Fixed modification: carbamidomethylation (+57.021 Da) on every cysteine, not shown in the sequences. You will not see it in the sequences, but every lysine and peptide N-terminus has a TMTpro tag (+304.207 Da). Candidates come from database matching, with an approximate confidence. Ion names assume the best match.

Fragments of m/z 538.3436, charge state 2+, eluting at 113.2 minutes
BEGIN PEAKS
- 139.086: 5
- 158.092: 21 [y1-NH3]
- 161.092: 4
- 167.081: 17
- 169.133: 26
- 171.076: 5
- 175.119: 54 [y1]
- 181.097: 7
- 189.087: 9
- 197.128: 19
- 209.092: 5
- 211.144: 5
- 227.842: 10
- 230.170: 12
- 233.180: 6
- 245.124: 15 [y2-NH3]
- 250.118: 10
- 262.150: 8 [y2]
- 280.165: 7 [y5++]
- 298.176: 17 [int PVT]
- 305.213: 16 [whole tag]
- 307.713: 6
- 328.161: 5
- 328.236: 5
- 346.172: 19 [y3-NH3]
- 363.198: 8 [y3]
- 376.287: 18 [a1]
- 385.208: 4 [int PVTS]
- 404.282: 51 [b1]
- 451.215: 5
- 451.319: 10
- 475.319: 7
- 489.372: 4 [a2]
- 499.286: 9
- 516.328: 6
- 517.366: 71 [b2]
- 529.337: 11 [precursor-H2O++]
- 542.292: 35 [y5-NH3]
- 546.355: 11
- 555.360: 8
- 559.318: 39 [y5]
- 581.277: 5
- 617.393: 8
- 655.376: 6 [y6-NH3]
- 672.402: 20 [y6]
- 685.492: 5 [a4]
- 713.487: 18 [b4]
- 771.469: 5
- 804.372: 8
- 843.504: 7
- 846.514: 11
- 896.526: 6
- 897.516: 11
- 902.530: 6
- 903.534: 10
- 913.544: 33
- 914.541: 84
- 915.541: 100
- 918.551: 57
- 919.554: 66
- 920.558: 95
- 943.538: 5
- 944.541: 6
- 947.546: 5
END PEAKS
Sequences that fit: {"VIPVTSR": 0.99}
PTMs: only the fixed ones | Molecular formula: C42[13C]7H87N11[15N]2O13 | Precursor error: +0.4 ppm | Explained intensity: 38% | Cleavages seen: 5 of 6 | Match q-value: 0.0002 | Species: Homo sapiens | Neutral mass: 1074.673 Da

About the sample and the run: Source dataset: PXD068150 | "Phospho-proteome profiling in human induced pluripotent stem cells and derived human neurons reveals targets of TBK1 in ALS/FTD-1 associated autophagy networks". The sample was sourced from Homo sapiens. The study identifies TBK1 phosphorylation targets linked to ALS/FTD by comparing isogenic induced pluripotent stem cell lines with different TBK1 genotypes, both as proliferating stem cells and as induced excitatory neurons. Samples were multiplexed with TMTpro 18-plex labels and analysed by phosphoproteomics normalised to protein abundance. Conditions of this sample: method: TMTpro 18-plex, Orbitrap HCD MS2. Cleaved with trypsin. Fragmentation was done with HCD.